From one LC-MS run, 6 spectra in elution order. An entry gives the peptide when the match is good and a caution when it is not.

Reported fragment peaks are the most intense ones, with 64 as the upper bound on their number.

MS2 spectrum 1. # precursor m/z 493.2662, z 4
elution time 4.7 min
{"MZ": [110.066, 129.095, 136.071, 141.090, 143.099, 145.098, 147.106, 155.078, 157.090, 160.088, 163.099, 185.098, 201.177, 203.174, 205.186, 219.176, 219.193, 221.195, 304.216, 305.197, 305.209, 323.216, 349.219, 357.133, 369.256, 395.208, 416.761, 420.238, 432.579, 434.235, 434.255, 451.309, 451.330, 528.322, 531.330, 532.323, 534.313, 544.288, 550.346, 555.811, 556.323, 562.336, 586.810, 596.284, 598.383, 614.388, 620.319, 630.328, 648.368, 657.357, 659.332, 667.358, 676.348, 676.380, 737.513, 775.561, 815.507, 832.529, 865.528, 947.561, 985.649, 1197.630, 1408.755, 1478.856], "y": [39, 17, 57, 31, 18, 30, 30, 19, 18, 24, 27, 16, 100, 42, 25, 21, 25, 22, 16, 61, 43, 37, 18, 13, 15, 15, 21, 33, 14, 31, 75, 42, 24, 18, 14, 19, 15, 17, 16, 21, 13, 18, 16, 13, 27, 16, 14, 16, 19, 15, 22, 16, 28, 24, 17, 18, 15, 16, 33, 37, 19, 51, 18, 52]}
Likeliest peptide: [iTRAQ8plex]-EQGGPSYDAPGRK[iTRAQ8plex]
How sure: 0.99
Runners-up: none
Modifications: an iTRAQ 8-plex tag on the N-terminus and an iTRAQ 8-plex tag on K13 | Bond coverage: 9 of 12
Assignments:
mz,ion
434.255,b1
1197.630,y8
947.561,y6
676.348,b4
676.380,y10²⁺
659.332,b4-NH3
555.811,y7²⁺
416.761,y5²⁺
1408.755,y11
667.358,y10-H2O²⁺
304.216,y2²⁺
832.529,y5
815.507,y5-NH3
534.313,a2
657.357,parent³⁺

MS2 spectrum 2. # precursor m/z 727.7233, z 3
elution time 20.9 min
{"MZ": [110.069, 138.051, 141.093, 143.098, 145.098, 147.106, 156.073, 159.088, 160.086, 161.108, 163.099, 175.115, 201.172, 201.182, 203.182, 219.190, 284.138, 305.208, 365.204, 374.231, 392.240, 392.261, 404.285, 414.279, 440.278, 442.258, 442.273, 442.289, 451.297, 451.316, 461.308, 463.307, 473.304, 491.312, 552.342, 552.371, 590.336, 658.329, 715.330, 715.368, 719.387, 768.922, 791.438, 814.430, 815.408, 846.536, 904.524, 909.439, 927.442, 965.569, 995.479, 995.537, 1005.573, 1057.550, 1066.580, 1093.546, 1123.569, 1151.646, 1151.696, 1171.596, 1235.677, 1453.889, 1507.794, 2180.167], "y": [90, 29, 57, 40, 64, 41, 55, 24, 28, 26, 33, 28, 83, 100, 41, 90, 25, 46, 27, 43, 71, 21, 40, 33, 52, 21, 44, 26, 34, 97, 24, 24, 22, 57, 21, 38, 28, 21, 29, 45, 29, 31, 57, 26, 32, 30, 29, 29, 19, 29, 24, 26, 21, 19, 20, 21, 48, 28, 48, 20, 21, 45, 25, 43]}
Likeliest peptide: [iTRAQ8plex]-VADEFEQHVDNAAK[iTRAQ8plex]
How sure: 0.90
Runners-up: none
Modifications: an iTRAQ 8-plex tag on the N-terminus and an iTRAQ 8-plex tag on K14 | Bond coverage: 5 of 13
Assignments:
mz,ion
451.316,y1
110.069,imm H
1123.569,b7
404.285,b1
719.387,b4
590.336,b3

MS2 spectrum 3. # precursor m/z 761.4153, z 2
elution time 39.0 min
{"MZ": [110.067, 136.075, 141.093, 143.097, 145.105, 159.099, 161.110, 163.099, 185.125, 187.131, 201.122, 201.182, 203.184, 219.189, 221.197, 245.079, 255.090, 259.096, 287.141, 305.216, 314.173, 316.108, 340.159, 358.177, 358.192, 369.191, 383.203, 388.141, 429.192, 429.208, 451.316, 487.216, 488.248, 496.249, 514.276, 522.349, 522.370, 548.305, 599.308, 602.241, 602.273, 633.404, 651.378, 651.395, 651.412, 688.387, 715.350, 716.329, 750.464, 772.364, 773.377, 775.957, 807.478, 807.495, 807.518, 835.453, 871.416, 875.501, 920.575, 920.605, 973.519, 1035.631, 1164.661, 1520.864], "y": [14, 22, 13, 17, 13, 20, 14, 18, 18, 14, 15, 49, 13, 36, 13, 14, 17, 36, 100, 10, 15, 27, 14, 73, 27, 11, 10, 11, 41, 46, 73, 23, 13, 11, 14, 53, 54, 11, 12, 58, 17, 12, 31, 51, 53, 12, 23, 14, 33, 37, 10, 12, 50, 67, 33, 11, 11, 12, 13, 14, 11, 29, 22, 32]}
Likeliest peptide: [Acetyl]-MLAEDLGVEAK[iTRAQ8plex]
How sure: 0.99
Runners-up: none
Modifications: acetylation on the N-terminus and an iTRAQ 8-plex tag on K11 | Bond coverage: 9 of 10
Assignments:
mz,ion
287.141,b2
358.177,b3
451.316,y1
807.495,y5
602.241,b5
522.349,y2
651.395,y3
772.364,b7
750.464,y4
487.216,b4
1164.661,y8
920.575,y6
871.416,b8

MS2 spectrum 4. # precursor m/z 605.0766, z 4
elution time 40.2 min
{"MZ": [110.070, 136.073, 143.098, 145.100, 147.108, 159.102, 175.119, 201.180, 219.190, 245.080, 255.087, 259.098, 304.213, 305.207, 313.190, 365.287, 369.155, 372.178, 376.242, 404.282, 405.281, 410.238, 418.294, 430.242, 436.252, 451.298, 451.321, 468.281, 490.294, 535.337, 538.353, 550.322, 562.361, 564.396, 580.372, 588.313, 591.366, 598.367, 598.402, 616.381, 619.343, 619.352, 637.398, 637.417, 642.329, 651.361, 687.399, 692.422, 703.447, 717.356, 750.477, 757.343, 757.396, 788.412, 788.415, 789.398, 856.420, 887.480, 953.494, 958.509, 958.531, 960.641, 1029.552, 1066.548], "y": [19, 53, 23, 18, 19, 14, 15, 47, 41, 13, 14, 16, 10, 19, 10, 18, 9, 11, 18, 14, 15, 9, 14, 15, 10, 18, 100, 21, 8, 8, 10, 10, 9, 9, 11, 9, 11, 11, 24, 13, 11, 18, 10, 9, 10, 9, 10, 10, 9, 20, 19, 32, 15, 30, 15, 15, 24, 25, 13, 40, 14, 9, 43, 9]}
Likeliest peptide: [iTRAQ8plex]-SHGMAVAALQAADEYFK[iTRAQ8plex]
How sure: 0.75
Runners-up: none
Assignments:
mz,ion
451.321,y1
1029.552,b8
958.509,b7
788.412,b5
887.480,b6
598.402,y2
717.356,b4
110.070,imm H
757.396,y11-NH3²⁺
313.190,int(ALQ)

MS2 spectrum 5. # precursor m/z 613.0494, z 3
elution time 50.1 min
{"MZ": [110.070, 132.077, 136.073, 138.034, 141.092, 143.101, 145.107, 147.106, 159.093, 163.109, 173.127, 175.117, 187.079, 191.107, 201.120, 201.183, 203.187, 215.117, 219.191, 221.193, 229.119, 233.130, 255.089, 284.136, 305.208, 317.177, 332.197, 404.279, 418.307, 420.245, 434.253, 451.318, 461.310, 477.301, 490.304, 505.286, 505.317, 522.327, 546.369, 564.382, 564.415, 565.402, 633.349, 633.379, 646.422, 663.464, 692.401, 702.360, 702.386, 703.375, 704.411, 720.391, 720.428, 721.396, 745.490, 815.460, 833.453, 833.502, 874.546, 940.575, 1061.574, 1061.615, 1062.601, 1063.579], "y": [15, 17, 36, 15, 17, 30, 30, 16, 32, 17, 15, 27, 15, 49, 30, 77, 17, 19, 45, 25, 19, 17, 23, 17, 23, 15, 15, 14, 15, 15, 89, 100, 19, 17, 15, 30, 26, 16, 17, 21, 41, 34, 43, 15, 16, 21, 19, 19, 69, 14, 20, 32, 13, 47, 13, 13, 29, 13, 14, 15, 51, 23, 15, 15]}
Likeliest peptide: [iTRAQ8plex]-EAQSILDLVIK[iTRAQ8plex]
How sure: 0.99
Runners-up: none
Modifications: an iTRAQ 8-plex tag on the N-terminus and an iTRAQ 8-plex tag on K11 | Bond coverage: 8 of 10
Assignments:
mz,ion
451.318,y1
434.253,b1
1061.574,b7
633.349,b3
720.391,b4
505.286,b2
833.453,b5
663.464,y3
702.360,b4-H2O
477.301,a2
874.546,y5-NH3
815.460,b5-H2O

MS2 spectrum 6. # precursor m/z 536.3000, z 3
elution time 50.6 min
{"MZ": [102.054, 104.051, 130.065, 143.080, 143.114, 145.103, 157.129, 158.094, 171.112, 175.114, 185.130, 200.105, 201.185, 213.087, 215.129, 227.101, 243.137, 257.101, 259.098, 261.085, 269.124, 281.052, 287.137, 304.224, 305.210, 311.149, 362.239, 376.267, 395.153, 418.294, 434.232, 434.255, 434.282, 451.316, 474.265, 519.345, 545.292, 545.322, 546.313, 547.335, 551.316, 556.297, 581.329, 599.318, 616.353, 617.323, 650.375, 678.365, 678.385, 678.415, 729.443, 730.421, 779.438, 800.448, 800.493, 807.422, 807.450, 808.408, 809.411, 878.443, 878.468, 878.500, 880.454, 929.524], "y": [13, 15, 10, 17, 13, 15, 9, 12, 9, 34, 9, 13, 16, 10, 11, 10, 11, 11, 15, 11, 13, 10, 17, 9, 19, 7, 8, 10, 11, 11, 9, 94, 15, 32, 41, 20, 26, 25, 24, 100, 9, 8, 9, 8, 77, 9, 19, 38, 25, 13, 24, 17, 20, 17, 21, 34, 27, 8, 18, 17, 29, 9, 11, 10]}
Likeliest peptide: [iTRAQ8plex]-ELMEALAAGLER
How sure: 0.99
Runners-up: none
Modifications: an iTRAQ 8-plex tag on the N-terminus | Bond coverage: 7 of 11
Assignments:
mz,ion
547.335,b2
434.255,b1
616.353,y6
474.265,y4
807.422,b4
878.468,b5
678.385,b3
519.345,a2
650.375,a3
800.448,y8
143.080,int(AA)
287.137,y2-NH3
104.051,imm M
102.054,imm E
200.105,int(AAG)
158.094,y1-NH3
185.130,int(AL)
171.112,int(GL)
599.318,y6-NH3

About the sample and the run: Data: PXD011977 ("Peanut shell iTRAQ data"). Sample organism: Arachis hypogaea. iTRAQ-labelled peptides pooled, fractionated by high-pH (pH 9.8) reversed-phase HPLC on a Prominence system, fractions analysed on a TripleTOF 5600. The sample: run type: fraction series; material: shell; extract: high-pH reversed-phase peptide fraction; itraq channels: mixed treatment conditions. Protease for the digest: trypsin. These spectra were measured on TripleTOF 5600.